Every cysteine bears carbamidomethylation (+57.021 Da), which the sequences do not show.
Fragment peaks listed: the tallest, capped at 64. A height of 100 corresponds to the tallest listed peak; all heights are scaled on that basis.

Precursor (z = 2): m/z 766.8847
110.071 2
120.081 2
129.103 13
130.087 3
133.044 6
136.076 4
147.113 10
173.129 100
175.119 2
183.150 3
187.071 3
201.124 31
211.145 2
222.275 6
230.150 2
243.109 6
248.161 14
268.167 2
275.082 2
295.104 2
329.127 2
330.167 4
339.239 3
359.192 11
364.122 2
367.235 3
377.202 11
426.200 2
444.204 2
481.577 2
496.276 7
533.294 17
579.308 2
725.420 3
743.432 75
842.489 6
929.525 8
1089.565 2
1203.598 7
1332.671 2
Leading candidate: SLEGGCSVPIGVETK, confident, 99%
PTMs: only the fixed ones | Elemental formula: C64H109N17O24S | Theoretical neutral mass: 1531.7552 Da | Precursor error: -0.2 ppm | Intensity explained: 88% | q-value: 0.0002 | Source protein: Porphobilinogen deaminase (SMACR_07975, A0A8S8ZMP3) | Protein's organism: Sordaria macrospora | Precursor neutral mass: 1531.755 Da | Order not fixed by the main ion series: S1-L2, S7-V8, P9-I10, G11-V12
Ions assigned:
y(1)-H2O	129.103
y(1)-NH3	130.087
immonium C(cam)	133.044
y(1)	147.113
a(2)	173.129
int PI-CO	183.150
int EG	187.071
b(2)	201.124
int PI	211.145
y(2)-H2O	230.150
y(2)	248.161
int PIG	268.167
int GGC	275.082
b(3)	330.167
y(3)-H2O	359.192
int VPIG	367.235
y(3)	377.202
b(5)-H2O	426.200
int PIGVE	496.276
y(5)	533.294
y(7)-H2O	725.420
y(7)	743.432
y(9)	929.525
y(10)	1089.565
y(12)	1203.598

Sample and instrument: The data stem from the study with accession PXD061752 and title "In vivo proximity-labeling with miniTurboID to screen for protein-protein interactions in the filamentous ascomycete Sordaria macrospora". Sample from Sordaria macrospora. Proximity labeling (BioID) with a smaller miniTurboID biotin ligase was tested in the filamentous fungus Sordaria macrospora, using the STRIPAK interactor SCI1 as bait. Strains expressing SCI1-TurboID, SCI1-miniTurboID (complementing a sci1 deletion) or free TurboID (control) were grown in three biological replicates, and biotinylated proteins were enriched and identified by label-free LC-MS. Sample conditions: material: mycelium, biotin affinity-enriched proteins; medium: Biomalt maize medium. Protein cleavage by trypsin. The instrument was Q Exactive HF. These are deconvoluted peaks, so an ion of higher charge, the precursor included, can appear at its 1+ m/z.